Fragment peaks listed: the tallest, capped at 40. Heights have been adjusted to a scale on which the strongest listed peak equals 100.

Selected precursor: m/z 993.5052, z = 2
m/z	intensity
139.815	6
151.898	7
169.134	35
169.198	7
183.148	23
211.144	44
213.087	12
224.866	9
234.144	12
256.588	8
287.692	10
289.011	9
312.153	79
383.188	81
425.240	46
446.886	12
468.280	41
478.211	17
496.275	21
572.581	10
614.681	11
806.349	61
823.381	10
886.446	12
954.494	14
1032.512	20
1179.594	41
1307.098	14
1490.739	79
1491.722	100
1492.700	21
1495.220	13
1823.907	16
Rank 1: LPVDAPDVFLINDVDESK, probability 90%
Modified residues: none | Calculated mass: 1984.9993 Da | Cleavages seen: 8 of 17 | Species: Saccharomyces cerevisiae | Observed mass: 1984.996 Da
Peak labels: a2 (183.15), b2 (211.14), internal-PD (213.09), y2 (234.14), internal-PVD (312.15), b4 (425.24), a5 (468.28), y4 (478.21), b5 (496.28), y7 (806.35), b9 (954.49), y9 (1032.51), y10 (1179.59), y13 (1490.74)

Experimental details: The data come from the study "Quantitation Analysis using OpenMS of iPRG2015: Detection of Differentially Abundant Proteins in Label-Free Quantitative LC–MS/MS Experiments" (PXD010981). The sample was taken from Saccharomyces cerevisiae. Sample conditions: strain: S288c (ATCC 204508); material: tryptic digest of whole cells with spiked-in protein digests; spike-in mixture: sample 1. Protease used: trypsin. Instrument and fragmentation method: Q Exactive, HCD.